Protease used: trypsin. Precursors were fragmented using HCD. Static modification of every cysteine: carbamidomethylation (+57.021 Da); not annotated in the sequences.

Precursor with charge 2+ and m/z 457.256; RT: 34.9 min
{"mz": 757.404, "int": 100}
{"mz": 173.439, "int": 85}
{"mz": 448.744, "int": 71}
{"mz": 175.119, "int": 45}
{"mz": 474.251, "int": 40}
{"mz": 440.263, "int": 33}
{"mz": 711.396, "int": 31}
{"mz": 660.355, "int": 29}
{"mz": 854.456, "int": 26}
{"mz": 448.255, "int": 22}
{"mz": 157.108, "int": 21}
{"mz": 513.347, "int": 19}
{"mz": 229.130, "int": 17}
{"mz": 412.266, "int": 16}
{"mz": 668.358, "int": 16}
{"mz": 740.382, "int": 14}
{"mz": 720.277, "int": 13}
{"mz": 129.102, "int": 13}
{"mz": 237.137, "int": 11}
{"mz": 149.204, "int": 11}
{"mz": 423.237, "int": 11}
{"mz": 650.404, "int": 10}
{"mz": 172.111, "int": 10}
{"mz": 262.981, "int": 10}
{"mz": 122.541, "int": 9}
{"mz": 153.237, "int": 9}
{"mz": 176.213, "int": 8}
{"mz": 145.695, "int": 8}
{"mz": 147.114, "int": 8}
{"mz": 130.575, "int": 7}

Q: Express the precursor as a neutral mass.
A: Evaluating 2 × (m/z − 1.00728) gives 912.497 Da.

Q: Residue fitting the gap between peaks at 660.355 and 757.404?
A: The gap is 97.049, which matches proline (P), residue mass 97.053.

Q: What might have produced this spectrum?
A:
#1 RPSVPMAR	99%

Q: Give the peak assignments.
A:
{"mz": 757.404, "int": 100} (y7+)
{"mz": 173.439, "int": 85} (unassigned)
{"mz": 448.744, "int": 71} (parent-NH3++)
{"mz": 175.119, "int": 45} (y1+)
{"mz": 474.251, "int": 40} (y4+)
{"mz": 440.263, "int": 33} (b4+)
{"mz": 711.396, "int": 31} (unassigned)
{"mz": 660.355, "int": 29} (y6+)
{"mz": 854.456, "int": 26} (unassigned)
{"mz": 448.255, "int": 22} (parent-H2O++)
{"mz": 157.108, "int": 21} (y1-H2O+)
{"mz": 513.347, "int": 19} (unassigned)
{"mz": 229.130, "int": 17} (y2-NH3+)
{"mz": 412.266, "int": 16} (a4+)
{"mz": 668.358, "int": 16} (b6+)
{"mz": 740.382, "int": 14} (y7-NH3+)
{"mz": 720.277, "int": 13} (unassigned)
{"mz": 129.102, "int": 13} (unassigned)
{"mz": 237.137, "int": 11} (b2-NH3+)
{"mz": 149.204, "int": 11} (unassigned)
{"mz": 423.237, "int": 11} (b4-NH3+)
{"mz": 650.404, "int": 10} (unassigned)
{"mz": 172.111, "int": 10} (unassigned)
{"mz": 262.981, "int": 10} (unassigned)
{"mz": 122.541, "int": 9} (unassigned)
{"mz": 153.237, "int": 9} (unassigned)
{"mz": 176.213, "int": 8} (unassigned)
{"mz": 145.695, "int": 8} (unassigned)
{"mz": 147.114, "int": 8} (unassigned)
{"mz": 130.575, "int": 7} (unassigned)

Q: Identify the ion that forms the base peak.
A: The signal at m/z 757.404 is annotated y7+: the last 7 residues (PSVPMAR), charge 1+.

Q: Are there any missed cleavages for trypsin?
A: None.

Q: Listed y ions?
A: y1, y4, y6 and y7.

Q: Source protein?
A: Tubulin polyglutamylase complex subunit 1 (Tpgs1, Q99MS8), residues 277 to 284.